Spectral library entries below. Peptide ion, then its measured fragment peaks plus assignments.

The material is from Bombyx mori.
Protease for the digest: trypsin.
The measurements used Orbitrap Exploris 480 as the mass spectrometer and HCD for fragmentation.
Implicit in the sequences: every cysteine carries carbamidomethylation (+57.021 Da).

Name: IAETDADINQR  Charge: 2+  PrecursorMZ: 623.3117
{130.087, 305},
{133.044, 117},
{136.077, 478},
{147.114, 595},
{157.135, 771} (a2),
{171.078, 102},
{173.093, 152} (AE-CO internal),
{175.120, 501} (y1),
{185.094, 103},
{185.130, 977} (b2),
{191.119, 225},
{201.088, 267} (AE internal),
{216.137, 221},
{217.083, 107} (TD internal),
{218.061, 202},
{219.114, 234},
{226.120, 176},
{232.142, 124},
{234.089, 144},
{234.146, 999},
{235.090, 169},
{244.132, 112},
{261.158, 340},
{275.080, 146},
{296.138, 111},
{314.175, 118} (b3),
{349.177, 136},
{350.098, 118},
{360.228, 101},
{369.190, 102},
{378.093, 100},
{388.181, 106},
{391.165, 109},
{397.186, 266},
{406.195, 541},
{409.221, 115},
{417.222, 280} (y3),
{460.250, 173},
{482.276, 247},
{510.271, 668},
{530.309, 613} (y4),
{553.263, 205},
{561.281, 138},
{565.356, 209},
{573.341, 171},
{579.293, 450},
{595.368, 178},
{605.356, 235},
{606.292, 211},
{614.283, 106},
{645.336, 409} (y5),
{674.390, 140},
{716.373, 677} (y6),
{787.476, 184},
{788.428, 141},
{831.401, 701} (y7),
{887.490, 202},
{932.449, 858} (y8),
{986.557, 98},
{1043.493, 180},
{1044.478, 127},
{1061.492, 678} (y9),
{1118.626, 198},
{1132.533, 567} (y10)
Match probability: 0.99

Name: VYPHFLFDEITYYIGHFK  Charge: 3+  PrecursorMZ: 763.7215
{159.093, 223},
{166.062, 126},
{167.094, 131},
{183.151, 140},
{195.090, 158},
{197.130, 210},
{201.124, 471},
{207.124, 146},
{211.146, 156},
{214.156, 298},
{215.141, 135},
{226.121, 134},
{229.119, 573},
{235.080, 178},
{235.120, 716},
{235.147, 629} (a2),
{237.125, 418},
{240.099, 171},
{242.153, 154},
{245.080, 126},
{253.095, 130},
{258.111, 287},
{263.141, 261} (b2),
{265.120, 200},
{285.135, 170},
{294.183, 280} (y2),
{299.141, 176},
{308.172, 200} (IGH internal),
{334.145, 275},
{342.157, 170} (GHF internal),
{357.178, 819},
{382.189, 228} (PHF internal),
{431.243, 321} (y3),
{461.277, 273},
{471.249, 131},
{488.265, 673} (y4),
{495.281, 160},
{497.260, 150} (b4),
{574.361, 246},
{601.352, 611} (y5),
{606.308, 139},
{634.302, 128},
{644.325, 201} (b5),
{735.357, 125},
{757.379, 504},
{784.497, 665},
{785.500, 999},
{886.417, 509},
{897.591, 129},
{898.593, 268},
{920.452, 128},
{927.480, 632} (y7),
{968.630, 141},
{969.623, 226},
{981.499, 210},
{999.522, 126},
{1019.500, 244} (b8),
{1020.518, 140},
{1028.526, 815} (y8),
{1055.656, 385},
{1056.657, 886},
{1094.577, 175},
{1148.548, 519} (b9),
{1169.741, 328}
Match probability: 0.99

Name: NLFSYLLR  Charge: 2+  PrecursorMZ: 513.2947
{120.082, 295} (imm F),
{129.103, 39},
{136.076, 73} (imm Y),
{138.093, 23},
{141.103, 51},
{143.119, 893},
{155.119, 137},
{158.094, 42} (y1-NH3),
{171.114, 321},
{175.120, 394} (y1),
{183.114, 214},
{199.181, 47},
{200.141, 999} (a2),
{201.124, 144},
{211.182, 23},
{214.157, 40},
{227.178, 36},
{228.136, 185} (b2),
{229.119, 117},
{233.166, 38},
{242.151, 78},
{251.104, 26},
{255.147, 28},
{257.162, 35},
{271.179, 59} (y2-NH3),
{272.175, 43},
{274.189, 108},
{286.142, 437},
{288.205, 46} (y2),
{316.168, 38},
{342.205, 40},
{354.204, 41},
{355.236, 29},
{364.191, 37} (SYL internal),
{370.247, 30},
{371.232, 61},
{375.206, 61} (b3),
{380.162, 47} (FSY-H2O internal),
{384.264, 31} (y3-NH3),
{385.258, 41},
{387.274, 146},
{398.175, 40} (FSY internal),
{399.227, 77},
{401.290, 70} (y3),
{470.264, 25},
{483.261, 26},
{497.321, 32},
{498.333, 60},
{511.255, 28} (LFSY internal),
{515.333, 460},
{564.354, 116} (y4),
{583.354, 23},
{611.423, 64},
{628.418, 647},
{651.387, 499} (y5),
{740.473, 55},
{741.502, 329},
{780.446, 35} (y6-H2O),
{781.440, 35},
{798.456, 921} (y6),
{839.512, 32},
{856.530, 698},
{911.547, 29} (y7),
{921.526, 147}
Match probability: 0.99

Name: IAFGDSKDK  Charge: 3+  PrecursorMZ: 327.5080
{107.050, 76},
{110.072, 89},
{110.097, 148},
{120.081, 926} (imm F),
{128.108, 978},
{129.103, 798} (y1-H2O),
{130.051, 145},
{130.087, 409} (y1-NH3),
{136.077, 214},
{139.087, 120},
{147.078, 145},
{147.114, 569} (y1),
{157.135, 296} (a2),
{167.082, 278},
{174.993, 198},
{175.120, 116},
{183.150, 139},
{185.130, 113} (b2),
{191.119, 260},
{195.075, 72},
{197.111, 113},
{201.088, 107},
{209.111, 406},
{211.109, 193},
{211.145, 100},
{219.115, 60},
{226.156, 77},
{244.167, 665},
{247.109, 181},
{251.656, 144},
{252.101, 393},
{252.596, 172},
{258.147, 57},
{260.197, 70},
{262.142, 57} (y2),
{265.654, 409},
{273.113, 209},
{273.611, 66},
{274.659, 254},
{275.103, 83},
{282.119, 149},
{282.182, 98},
{296.126, 476},
{297.606, 999},
{298.102, 411},
{310.106, 51},
{310.180, 60},
{318.617, 376},
{319.113, 243},
{320.163, 185},
{343.235, 66},
{367.199, 127},
{376.189, 324},
{393.215, 107},
{395.194, 275},
{417.214, 84},
{421.215, 115},
{472.281, 57},
{477.270, 100} (y4),
{488.311, 51},
{503.214, 57},
{543.317, 272},
{545.331, 54},
{649.320, 346} (y6)
Match probability: 0.99

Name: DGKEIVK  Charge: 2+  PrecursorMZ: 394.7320
{84.045, 192} (imm E-H2O),
{84.081, 751} (imm K-NH3),
{86.097, 546} (imm L/I),
{88.040, 162} (a1),
{101.072, 110},
{101.108, 40} (imm K),
{102.056, 98} (imm E),
{105.067, 191},
{110.072, 238},
{127.052, 40},
{129.067, 74},
{129.103, 999} (y1-H2O),
{130.087, 530} (y1-NH3),
{134.046, 110},
{136.077, 117},
{140.072, 128},
{143.119, 180},
{145.062, 48} (a2),
{147.114, 695} (y1),
{171.115, 52},
{175.120, 217},
{183.016, 44},
{183.151, 54},
{185.093, 100},
{186.125, 66},
{195.078, 57},
{210.028, 77},
{213.035, 43},
{213.089, 46},
{216.099, 40},
{235.093, 115},
{240.136, 74},
{243.137, 53},
{246.183, 127} (y2),
{248.073, 51},
{251.151, 41},
{258.146, 164},
{272.175, 58},
{276.157, 115},
{283.143, 85} (b3-H2O),
{301.155, 47} (b3),
{337.219, 169} (y6^2),
{359.268, 40} (y3),
{371.243, 317},
{384.153, 44},
{385.138, 44},
{386.223, 46} (precursor-NH3^2),
{386.697, 115},
{412.187, 99} (b4-H2O),
{430.197, 182} (b4),
{445.234, 72},
{446.265, 139},
{469.245, 59},
{470.302, 54} (y4-H2O),
{488.313, 163} (y4),
{497.245, 61},
{515.286, 48} (a5),
{525.272, 53} (b5-H2O),
{529.278, 48},
{543.286, 347} (b5),
{561.293, 143},
{618.272, 126},
{626.283, 40},
{642.352, 40} (b6)
Match probability: 0.99